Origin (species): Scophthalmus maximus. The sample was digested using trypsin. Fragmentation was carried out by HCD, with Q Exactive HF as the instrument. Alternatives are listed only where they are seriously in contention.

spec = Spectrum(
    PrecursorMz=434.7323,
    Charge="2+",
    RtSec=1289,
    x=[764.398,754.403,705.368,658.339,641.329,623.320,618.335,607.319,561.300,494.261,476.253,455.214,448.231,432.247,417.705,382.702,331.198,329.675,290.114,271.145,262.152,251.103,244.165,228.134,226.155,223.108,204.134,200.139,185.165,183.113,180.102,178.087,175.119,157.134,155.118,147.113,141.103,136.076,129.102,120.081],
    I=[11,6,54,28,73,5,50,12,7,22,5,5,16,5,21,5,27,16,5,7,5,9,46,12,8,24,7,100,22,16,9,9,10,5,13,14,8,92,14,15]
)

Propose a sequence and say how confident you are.
NIFYSPK
P(correct): 0.99

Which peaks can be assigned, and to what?
- a2, 200.139
- imm. Y, 136.076
- y5, 641.329
- y2, 244.165
- y3, 331.198
- YS-CO internal, 223.108
- y4, 494.261
- imm. F, 120.081
- y1, 147.113
- y1-H2O, 129.102
- b2, 228.134
- YS internal, 251.103
- y2-H2O, 226.155
- y4-H2O, 476.253
- y5-H2O, 623.320

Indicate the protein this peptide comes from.
Thyroxine-binding globulin (F2P81_013554, A0A6A4SMT1), residues 68 to 74 (not unique: other genes encoding it, 1).

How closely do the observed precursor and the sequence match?
The calculated m/z comes out at 434.7318, for an error of +1.1 ppm.

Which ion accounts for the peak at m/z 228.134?
m/z 228.134 is assigned as b2, that is, the first 2 residues (NI), charge 1+.